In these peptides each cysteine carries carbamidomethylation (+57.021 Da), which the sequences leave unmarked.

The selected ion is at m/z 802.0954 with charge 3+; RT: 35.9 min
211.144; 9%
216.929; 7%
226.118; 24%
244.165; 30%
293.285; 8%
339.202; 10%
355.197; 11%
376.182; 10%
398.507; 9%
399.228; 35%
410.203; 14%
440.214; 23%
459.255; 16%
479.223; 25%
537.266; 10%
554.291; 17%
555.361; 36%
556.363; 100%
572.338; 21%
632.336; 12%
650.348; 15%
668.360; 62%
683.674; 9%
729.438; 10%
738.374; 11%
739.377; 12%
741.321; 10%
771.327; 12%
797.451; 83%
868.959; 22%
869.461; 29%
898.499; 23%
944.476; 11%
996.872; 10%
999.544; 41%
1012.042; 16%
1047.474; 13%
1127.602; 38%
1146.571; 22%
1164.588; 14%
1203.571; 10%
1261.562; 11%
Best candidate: APTSTPLPPSQSIQTTPQLSQPK
Probability correct: 0.90
Calculated monoisotopic mass: 2403.2646 Da
Precursor mass error: -0.1 ppm
Bond coverage: 9 of 22
Species: Chaetomium thermophilum
Neutral mass: 2403.264 Da
Residues whose order the peaks leave open: A1-L7, P8-S12, P17-Q18, S20-Q21, P22-K23
Assignments: y7 at 797.451, b7 at 668.360, y9 at 999.544, y10 at 1127.602, y7++ at 399.228, y2 at 244.165, y16++ 13C at 869.461, internal PQ at 226.118, b5-H2O at 440.214, y8 at 898.499, y16++ at 868.959, b12-H2O at 1146.571, y5 at 572.338, internal PQLSQ at 554.291, y4 at 459.255, b7-H2O at 650.348, internal PPSQ at 410.203, b12 at 1164.588, y3-NH3 at 355.197, internal PQL at 339.202, b6-H2O at 537.266, internal PL at 211.144

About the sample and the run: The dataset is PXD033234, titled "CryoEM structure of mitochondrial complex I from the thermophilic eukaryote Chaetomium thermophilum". In terms of species, the sample is from Thermochaetoides thermophila. The sample: material: purified mitochondrial complex I. Digestion: trypsin. Run on Orbitrap Fusion Lumos, fragmented with HCD.